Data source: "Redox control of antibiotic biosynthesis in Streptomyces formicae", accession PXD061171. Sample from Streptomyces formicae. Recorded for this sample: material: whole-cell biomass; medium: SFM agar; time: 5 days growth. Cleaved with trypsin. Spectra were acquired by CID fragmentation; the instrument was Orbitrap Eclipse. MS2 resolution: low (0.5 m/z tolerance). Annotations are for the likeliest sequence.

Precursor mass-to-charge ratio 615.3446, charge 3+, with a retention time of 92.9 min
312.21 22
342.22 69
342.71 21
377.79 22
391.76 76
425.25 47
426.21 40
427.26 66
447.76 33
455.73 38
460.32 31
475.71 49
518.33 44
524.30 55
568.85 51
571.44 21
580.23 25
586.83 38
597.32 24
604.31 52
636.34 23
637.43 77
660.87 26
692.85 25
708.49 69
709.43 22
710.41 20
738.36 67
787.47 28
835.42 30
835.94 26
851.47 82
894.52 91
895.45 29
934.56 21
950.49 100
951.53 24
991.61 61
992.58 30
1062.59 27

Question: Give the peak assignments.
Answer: {"y2 +HR": 312.21, "y3 +L": 425.25, "y4 +V": 524.30, "y5 +L": 637.43, "y6 +A": 708.49, "y7 +W": 894.52, "y7²⁺": 447.76, "b2 +[TMTpro]-C[Carbamidomethyl]D": 580.23, "b4 +SA": 738.36, "b5 +L": 851.47, "b6 +V": 950.49, "b6²⁺": 475.71, "b7²⁺ +W": 568.85, "b8²⁺ +A": 604.31, "b9²⁺ +L": 660.87, "b12²⁺ +VLH": 835.42, "y6 13C": 709.43, "y7 13C": 895.45, "b6 13C": 951.53}

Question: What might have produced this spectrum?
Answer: [TMTpro]-C[Carbamidomethyl]DSALVWALVLHR
Assignment confidence: 99%